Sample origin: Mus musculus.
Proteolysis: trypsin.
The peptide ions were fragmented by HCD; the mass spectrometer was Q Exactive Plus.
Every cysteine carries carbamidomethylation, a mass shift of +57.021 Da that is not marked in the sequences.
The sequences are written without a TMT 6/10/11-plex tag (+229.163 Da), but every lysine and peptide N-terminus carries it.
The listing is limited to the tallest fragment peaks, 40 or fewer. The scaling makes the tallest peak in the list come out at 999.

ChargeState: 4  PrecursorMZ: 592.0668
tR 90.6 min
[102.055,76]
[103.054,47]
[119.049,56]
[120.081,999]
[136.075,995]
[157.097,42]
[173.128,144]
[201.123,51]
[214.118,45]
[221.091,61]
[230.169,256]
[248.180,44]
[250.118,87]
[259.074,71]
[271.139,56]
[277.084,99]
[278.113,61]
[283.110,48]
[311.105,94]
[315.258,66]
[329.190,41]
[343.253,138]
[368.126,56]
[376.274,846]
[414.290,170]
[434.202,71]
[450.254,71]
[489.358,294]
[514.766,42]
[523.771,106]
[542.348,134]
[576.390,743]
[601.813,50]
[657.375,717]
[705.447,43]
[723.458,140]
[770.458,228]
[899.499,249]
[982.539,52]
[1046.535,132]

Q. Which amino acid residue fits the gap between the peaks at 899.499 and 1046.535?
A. Observed difference: 147.036. Matching residue: methionine (M) with oxidation. Residue mass: 147.035.

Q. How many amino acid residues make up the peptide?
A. A total of 16 residues.

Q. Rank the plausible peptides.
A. IAQDLEM[+15.9949]YGVNYFSIK
Posterior probability: 0.99
Also possible: none

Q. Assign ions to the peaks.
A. imm(E) at 102.06 | imm(F) at 120.08 | imm(Y) at 136.08 | GV internal at 157.10 | SI-CO internal at 173.13 | SI internal at 201.12 | VN internal at 214.12 | YG internal at 221.09 | whole tag at 230.17 | NY-CO internal at 250.12 | EM[+15.9949]-H2O internal at 259.07 | GVN internal at 271.14 | EM[+15.9949] internal at 277.08 | NY internal at 278.11 | M[+15.9949]Y-CO internal at 283.11 | M[+15.9949]Y internal at 311.11 | a1 at 315.26 | b1 at 343.25 | M[+15.9949]YG internal at 368.13 | y1 at 376.27 | b2 at 414.29 | YGVN internal at 434.20 | y2 at 489.36 | b3 at 542.35 | y3 at 576.39 | b4 at 657.38 | y4-H2O at 705.45 | y4 at 723.46 | b5 at 770.46 | b6 at 899.50 | b7-CH4SO at 982.54 | b7 at 1046.54

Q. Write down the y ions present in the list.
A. y1, y2, y3 and y4.

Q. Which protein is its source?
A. Moesin (Msn, P26041), residues 194 to 209.

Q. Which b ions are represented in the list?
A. b1, b2, b3, b4, b5, b6 and b7.

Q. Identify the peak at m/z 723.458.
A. What appears at m/z 723.458 is y4, namely the last 4 residues (FSIK), charge 1+.